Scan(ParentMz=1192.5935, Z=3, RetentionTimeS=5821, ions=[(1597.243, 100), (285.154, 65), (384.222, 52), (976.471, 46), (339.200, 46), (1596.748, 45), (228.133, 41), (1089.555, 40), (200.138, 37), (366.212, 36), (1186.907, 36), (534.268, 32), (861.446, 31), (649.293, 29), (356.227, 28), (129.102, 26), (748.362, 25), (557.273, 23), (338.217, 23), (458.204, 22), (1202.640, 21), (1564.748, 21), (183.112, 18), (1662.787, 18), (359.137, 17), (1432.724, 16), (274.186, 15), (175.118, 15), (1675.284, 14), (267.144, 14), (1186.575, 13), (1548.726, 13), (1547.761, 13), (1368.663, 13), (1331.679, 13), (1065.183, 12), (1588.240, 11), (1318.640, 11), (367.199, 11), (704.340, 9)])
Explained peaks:
ion	m/z
y1	175.118
a2	200.138
b2	228.133
b3-H2O	267.144
y2	274.186
b3	285.154
a4	356.227
PNM[+15.9949] internal	359.137
b4-H2O	366.212
b4-NH3	367.199
b4	384.222
VPNM[+15.9949] internal	458.204
y4	534.268
PNM[+15.9949]VV internal	557.273
y5	649.293
PNM[+15.9949]VVF internal	704.340
y6	748.362
y7	861.446
y8	976.471
y9	1089.555
precursor-H2O³⁺	1186.575
precursor-NH3³⁺	1186.907
y10	1202.640
y22²⁺	1318.640
y11	1331.679
y12	1432.724
y13	1547.761
y14	1662.787
Leading candidate: QVGVPNM[+15.9949]VVFLNKEDQVDDTELLDLVDMEVR
Confidence: confident
Not ruled out: none found
Molecular formula: C154H251N39O54S2 | Theoretical neutral mass: 3574.7535 Da | Mass error: +1.4 ppm | Share of listed intensity explained: 68% | Bonds covered: 17 of 30 | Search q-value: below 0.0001 | Neutral mass: 3574.759 Da

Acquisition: Organism: Marchantia polymorpha. Recorded for this sample: run type: fraction series; material: thallus with rhizoids; pooled conditions: Tak-1, Tak-2, Mpfer-1, Mpmri-1; extract: strong cation exchange fractionation; fraction: SCX fraction 8. The peptides result from digestion with trypsin. The spectra come from Q Exactive Plus, and fragmentation was by HCD.